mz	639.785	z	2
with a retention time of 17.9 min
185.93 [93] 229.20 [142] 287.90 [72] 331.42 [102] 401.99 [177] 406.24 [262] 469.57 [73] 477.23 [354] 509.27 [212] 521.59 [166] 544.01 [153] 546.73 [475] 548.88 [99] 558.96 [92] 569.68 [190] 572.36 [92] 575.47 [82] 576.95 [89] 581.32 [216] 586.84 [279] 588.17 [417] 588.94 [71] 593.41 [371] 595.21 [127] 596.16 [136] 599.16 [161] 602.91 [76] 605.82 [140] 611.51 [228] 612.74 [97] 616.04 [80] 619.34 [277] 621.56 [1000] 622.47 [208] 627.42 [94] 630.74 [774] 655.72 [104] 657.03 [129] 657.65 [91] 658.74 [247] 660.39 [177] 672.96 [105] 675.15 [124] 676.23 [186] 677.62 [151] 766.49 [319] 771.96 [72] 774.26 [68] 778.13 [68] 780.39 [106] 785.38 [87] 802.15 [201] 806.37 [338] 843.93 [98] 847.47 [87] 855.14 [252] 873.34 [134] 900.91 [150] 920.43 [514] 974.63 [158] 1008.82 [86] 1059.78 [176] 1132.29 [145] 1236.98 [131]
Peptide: GETANAEEAMQK 0.99
Formula: C50H83N15O22S
Matched intensity: 27%
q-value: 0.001
Source protein: Small ribosomal subunit protein uS2 (rpsB, A0ABQ0EAT6)
Species: Desulfovibrio falkowii
Measured neutral mass: 1277.555 Da
Order not fixed by the main ion series: T3-A4, A6-E8, M10-K12
Fragment annotation: y3 = 406.24; y4 = 477.23; y10^2+ = 546.73; y11^2+ = 611.51; prec-18^2+ = 630.74; a8 = 774.26; b8-17 = 785.38; y7 = 806.37; b9 = 873.34; y8 = 920.43

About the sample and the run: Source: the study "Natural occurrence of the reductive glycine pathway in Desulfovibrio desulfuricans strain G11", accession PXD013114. The biological source of the sample is Desulfovibrio falkowii. The sample: strain: G11 (DSM 7057); material: cells; medium: heterotrophic (acetate/H2/CO2/sulphate); time: late exponential phase. Protease used: trypsin. The peptide ions were fragmented by CID; the mass spectrometer was LTQ Orbitrap. Fragments were measured at unit resolution, so match them within 0.5 m/z.